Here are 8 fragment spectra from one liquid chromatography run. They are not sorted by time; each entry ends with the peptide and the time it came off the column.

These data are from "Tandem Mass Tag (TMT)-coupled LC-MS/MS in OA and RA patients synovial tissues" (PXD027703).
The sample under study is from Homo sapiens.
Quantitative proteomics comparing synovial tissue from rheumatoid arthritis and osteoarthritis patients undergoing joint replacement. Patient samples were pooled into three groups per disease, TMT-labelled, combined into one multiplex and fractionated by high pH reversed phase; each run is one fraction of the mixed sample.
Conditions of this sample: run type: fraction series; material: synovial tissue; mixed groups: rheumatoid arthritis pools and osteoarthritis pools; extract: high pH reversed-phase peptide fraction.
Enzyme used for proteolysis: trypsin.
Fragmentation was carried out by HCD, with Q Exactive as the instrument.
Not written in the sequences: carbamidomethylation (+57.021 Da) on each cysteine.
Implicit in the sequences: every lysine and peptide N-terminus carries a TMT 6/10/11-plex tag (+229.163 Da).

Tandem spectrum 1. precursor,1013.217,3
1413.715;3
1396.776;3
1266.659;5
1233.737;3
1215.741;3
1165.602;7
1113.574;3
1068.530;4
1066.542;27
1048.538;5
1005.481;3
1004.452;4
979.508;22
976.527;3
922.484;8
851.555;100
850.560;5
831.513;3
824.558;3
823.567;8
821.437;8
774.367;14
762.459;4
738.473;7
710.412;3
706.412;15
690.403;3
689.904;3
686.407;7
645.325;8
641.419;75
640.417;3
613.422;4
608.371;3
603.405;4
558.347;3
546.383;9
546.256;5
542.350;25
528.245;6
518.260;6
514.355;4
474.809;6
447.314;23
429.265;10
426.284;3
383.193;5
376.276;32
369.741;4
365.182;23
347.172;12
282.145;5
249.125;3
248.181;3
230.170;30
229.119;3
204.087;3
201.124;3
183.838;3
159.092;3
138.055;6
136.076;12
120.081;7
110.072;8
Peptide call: AQLVPLPPSTYVEFTVSGTDCVAK - 99%
Labelled peaks: {"y1+": 376.276, "y2+": 447.314, "y3+": 546.383, "y4+": 706.412, "y5+": 821.437, "y6+": 922.484, "y7+": 979.508, "y8+": 1066.542, "y9+": 1165.602, "y10+": 1266.659, "y11+": 1413.715, "b2+": 429.265, "b3+": 542.350, "b4+": 641.419, "b5+": 738.473, "b6+": 851.555, "b10+": 1233.737, "y8-H2O+": 1048.538, "b10-H2O+": 1215.741, "a3+": 514.355, "a4+": 613.422, "internal TV": 201.124, "internal VE": 229.119, "internal FT": 249.125, "internal PPS": 282.145, "internal PPST": 383.193, "internal PPSTY": 546.256, "internal PPSTYV": 645.325, "imm F": 120.081, "imm Y": 136.076, "cleaved tag": 230.170}
Elution time: 53.2 minutes

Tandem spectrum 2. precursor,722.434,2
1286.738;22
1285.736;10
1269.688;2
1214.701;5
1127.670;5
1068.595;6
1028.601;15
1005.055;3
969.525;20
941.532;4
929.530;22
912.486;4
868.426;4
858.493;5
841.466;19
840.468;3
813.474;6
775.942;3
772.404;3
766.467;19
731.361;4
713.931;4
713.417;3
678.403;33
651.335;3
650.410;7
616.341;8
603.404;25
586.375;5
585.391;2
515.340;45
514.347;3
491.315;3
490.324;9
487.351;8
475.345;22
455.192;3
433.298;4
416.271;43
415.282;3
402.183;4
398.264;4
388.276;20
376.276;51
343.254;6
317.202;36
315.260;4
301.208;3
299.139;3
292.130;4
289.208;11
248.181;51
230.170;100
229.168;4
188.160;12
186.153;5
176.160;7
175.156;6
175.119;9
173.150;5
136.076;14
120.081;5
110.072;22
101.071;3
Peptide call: SVVYYQVK - 99%
Labelled peaks: {"y1+": 376.276, "y2+": 475.345, "y3+": 603.404, "y4+": 766.467, "y5+": 929.530, "y6+": 1028.601, "y7+": 1127.670, "b1+": 317.202, "b2+": 416.271, "b3+": 515.340, "b4+": 678.403, "b5+": 841.466, "b6+": 969.525, "b7+": 1068.595, "y3-H2O+": 585.391, "y3-NH3+": 586.375, "b2-H2O+": 398.264, "a1+": 289.208, "a2+": 388.276, "a4+": 650.410, "a5+": 813.474, "a6+": 941.532, "internal YQ": 292.130, "internal YYQ": 455.192, "imm Q": 101.071, "imm Y": 136.076, "cleaved tag": 230.170}
Elution time: 30.6 minutes

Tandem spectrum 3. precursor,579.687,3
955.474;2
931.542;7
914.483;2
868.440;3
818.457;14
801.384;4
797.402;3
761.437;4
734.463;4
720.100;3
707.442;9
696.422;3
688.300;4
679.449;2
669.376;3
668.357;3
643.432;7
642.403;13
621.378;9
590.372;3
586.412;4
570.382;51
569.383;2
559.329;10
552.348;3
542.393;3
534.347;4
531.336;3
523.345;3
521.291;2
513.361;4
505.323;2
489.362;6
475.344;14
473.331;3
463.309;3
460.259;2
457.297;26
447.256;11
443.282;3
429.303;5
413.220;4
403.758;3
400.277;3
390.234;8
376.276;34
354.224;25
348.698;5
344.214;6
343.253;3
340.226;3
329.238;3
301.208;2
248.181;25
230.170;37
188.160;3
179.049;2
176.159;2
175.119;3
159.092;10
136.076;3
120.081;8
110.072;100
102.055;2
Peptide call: NIIHVIGGNDVK - 99%
Labelled peaks: {"y1+": 376.276, "y2+": 475.344, "y3+": 590.372, "y5+": 761.437, "y6+": 818.457, "y7+": 931.542, "b1+": 344.214, "b2+": 457.297, "b3+": 570.382, "b4+": 707.442, "b4++": 354.224, "b5++": 403.758, "a2+": 429.303, "a4+": 679.449, "imm H": 110.072, "cleaved tag": 230.170}
Likely also present: AVIEHNLLSASK, charge 3, m/z 580.69; its peaks: b2+ 400.277, y2+ 463.309, b3+ 513.361, y3+ 534.347, y4+ 621.378, b4+ 642.403, y5+ 734.463
Elution time: 32.1 minutes

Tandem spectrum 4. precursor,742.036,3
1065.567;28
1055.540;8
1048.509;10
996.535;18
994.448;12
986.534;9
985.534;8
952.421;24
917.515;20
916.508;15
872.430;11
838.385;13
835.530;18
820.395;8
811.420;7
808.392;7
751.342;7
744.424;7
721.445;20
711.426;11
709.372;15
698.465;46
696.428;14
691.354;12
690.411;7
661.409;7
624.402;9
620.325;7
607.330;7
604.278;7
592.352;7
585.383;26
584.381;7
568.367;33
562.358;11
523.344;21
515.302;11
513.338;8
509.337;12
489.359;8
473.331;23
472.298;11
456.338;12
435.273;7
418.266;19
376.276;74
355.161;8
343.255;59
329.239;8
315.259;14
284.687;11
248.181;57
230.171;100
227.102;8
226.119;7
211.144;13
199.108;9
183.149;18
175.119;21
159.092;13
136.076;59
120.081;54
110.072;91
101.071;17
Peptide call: LPQQANDYLNSFNWER - 99%
Labelled peaks: {"y1+": 175.119, "y4+": 604.278, "y5+": 751.342, "y6+": 838.385, "y7+": 952.421, "b1+": 343.255, "b3+": 568.367, "b4+": 696.428, "b7+": 996.535, "a1+": 315.259, "imm Q": 101.071, "imm F": 120.081, "imm Y": 136.076, "imm W": 159.092, "cleaved tag": 230.171}
Elution time: 46.7 minutes

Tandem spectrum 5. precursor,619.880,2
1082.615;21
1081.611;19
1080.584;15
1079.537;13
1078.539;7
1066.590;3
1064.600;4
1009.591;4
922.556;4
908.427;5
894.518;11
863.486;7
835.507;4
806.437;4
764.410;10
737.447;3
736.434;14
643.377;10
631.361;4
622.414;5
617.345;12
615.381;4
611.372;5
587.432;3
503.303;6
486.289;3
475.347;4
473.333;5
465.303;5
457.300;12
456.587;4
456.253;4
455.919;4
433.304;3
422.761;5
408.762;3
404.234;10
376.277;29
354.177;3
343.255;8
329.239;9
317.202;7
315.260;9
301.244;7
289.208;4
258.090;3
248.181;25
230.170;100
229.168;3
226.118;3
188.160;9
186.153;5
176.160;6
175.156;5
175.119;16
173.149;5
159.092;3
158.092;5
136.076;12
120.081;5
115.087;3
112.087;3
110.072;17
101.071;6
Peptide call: SSVNFVK - 99%
Labelled peaks: {"y1+": 376.277, "y2+": 475.347, "y3+": 622.414, "y6+": 922.556, "b1+": 317.202, "b2+": 404.234, "b3+": 503.303, "b4+": 617.345, "b5+": 764.410, "b6+": 863.486, "a1+": 289.208, "precursor-NH3++": 611.372, "imm F": 120.081, "cleaved tag": 230.170}
Elution time: 28.3 minutes

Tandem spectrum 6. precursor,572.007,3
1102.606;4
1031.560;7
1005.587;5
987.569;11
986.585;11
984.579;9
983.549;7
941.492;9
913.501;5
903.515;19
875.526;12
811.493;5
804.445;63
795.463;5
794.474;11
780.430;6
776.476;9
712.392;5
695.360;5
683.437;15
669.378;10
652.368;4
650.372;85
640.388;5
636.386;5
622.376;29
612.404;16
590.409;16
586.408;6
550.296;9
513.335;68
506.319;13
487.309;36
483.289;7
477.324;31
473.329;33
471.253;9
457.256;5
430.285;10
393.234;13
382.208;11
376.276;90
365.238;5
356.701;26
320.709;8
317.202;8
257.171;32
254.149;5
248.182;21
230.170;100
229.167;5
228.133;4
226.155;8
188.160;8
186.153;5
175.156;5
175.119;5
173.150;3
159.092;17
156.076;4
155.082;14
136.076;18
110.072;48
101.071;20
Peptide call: SLGYPGVQAVHK - 99%
Labelled peaks: {"y1+": 376.276, "y2+": 513.335, "y2++": 257.171, "y3+": 612.404, "y4+": 683.437, "y5+": 811.493, "b1+": 317.202, "b2+": 430.285, "b3+": 487.309, "b4+": 650.372, "b6+": 804.445, "b7+": 903.515, "b9+": 1102.606, "y5-NH3+": 794.474, "a4+": 622.376, "internal PG": 155.082, "internal VQ": 228.133, "internal PGV": 254.149, "internal PGVQ": 382.208, "imm Q": 101.071, "imm H": 110.072, "imm Y": 136.076, "cleaved tag": 230.170}
Elution time: 29.2 minutes

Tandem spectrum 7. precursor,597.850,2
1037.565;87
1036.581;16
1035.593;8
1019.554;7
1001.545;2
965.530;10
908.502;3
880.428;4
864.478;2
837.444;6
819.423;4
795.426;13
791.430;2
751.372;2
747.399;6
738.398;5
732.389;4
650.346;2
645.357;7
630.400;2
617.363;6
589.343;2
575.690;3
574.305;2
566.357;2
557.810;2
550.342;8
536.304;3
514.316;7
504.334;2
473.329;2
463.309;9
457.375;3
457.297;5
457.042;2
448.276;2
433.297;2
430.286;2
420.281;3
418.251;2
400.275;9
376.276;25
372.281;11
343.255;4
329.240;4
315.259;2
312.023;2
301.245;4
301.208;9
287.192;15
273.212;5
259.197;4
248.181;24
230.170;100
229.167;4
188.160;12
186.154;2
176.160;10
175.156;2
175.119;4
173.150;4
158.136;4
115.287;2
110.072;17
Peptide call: GLGGMSSK - 99%
Labelled peaks: {"y1+": 376.276, "y2+": 463.309, "y3+": 550.342, "y5+": 738.398, "y6+": 795.426, "y7+": 908.502, "b1+": 287.192, "b2+": 400.275, "b3+": 457.297, "b4+": 514.316, "b5+": 645.357, "b6+": 732.389, "b7+": 819.423, "a1+": 259.197, "a2+": 372.281, "a5+": 617.363, "a7+": 791.430, "precursor-NH3++": 589.343, "cleaved tag": 230.170}
Elution time: 23.4 minutes

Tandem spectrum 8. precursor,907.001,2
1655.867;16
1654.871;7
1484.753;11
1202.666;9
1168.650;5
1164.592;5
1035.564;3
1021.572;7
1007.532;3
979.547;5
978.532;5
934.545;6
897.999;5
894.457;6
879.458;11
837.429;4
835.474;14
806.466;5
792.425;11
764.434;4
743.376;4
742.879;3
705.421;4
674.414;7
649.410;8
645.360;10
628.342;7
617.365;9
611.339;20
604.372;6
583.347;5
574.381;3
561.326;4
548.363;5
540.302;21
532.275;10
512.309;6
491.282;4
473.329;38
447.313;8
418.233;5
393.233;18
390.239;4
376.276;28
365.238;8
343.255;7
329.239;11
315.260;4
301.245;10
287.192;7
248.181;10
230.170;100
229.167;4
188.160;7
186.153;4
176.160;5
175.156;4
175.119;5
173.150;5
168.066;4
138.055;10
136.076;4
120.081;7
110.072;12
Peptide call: GMGGLFSVGETTAK - 99%
Labelled peaks: {"y1+": 376.276, "y2+": 447.313, "y3+": 548.363, "y4+": 649.410, "y6+": 835.474, "y7+": 934.545, "y8+": 1021.572, "y9+": 1168.650, "b1+": 287.192, "b2+": 418.233, "b4+": 532.275, "b5+": 645.360, "b6+": 792.425, "b7+": 879.458, "b8+": 978.532, "b9+": 1035.564, "b10+": 1164.592, "a2+": 390.239, "a5+": 617.365, "a6+": 764.434, "precursor-H2O++": 897.999, "imm F": 120.081, "cleaved tag": 230.170}
Elution time: 40.1 minutes